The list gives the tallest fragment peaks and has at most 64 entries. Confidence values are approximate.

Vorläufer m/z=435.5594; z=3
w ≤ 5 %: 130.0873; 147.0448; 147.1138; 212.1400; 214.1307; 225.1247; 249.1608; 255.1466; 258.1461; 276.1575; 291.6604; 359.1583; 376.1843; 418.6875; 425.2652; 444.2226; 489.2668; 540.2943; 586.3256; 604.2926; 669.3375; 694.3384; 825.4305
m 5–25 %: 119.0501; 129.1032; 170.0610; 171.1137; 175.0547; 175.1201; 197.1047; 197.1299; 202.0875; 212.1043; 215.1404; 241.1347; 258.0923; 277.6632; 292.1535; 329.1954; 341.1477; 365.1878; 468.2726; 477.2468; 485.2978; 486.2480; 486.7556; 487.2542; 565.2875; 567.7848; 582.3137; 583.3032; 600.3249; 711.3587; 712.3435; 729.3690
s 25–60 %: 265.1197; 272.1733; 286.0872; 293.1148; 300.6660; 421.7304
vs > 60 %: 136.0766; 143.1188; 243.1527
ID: GLYEIEN(+0.98)GRPR (almost certain, 99%)
Modifications: deamidation on N7; Mass error: +3.3 ppm; Species: Homo sapiens; Order not shown by the fragments: G1-L2, G8-R9
Identified fragments:
* 175.1201 = y1 +R
* 272.1733 = y2 +P
* 485.2978 = y4 +GR
* 243.1527 = y4(2+)
* 600.3249 = y5 +N(+0.98)
* 300.6660 = y5(2+)
* 729.3690 = y6 +E
* 365.1878 = y6(2+)
* 421.7304 = y7(2+) +I
* 486.2480 = y8(2+) +E
* 567.7848 = y9(2+) +Y
* 171.1137 = b2 +GL
* 255.1466 = y2-17
* 468.2726 = y4-17
* 583.3032 = y5-17
* 292.1535 = y5-17(2+)
* 711.3587 = y6-18
* 712.3435 = y6-17
* 825.4305 = y7-17
* 477.2468 = y8-18(2+)
* 143.1188 = a2
* 214.1307 = GR internal
* 265.1197 = YE-28 internal
* 293.1148 = YE internal
* 136.0766 = immonium Y

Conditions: Organism of origin: Homo sapiens. Precursor fragmentation: HCD.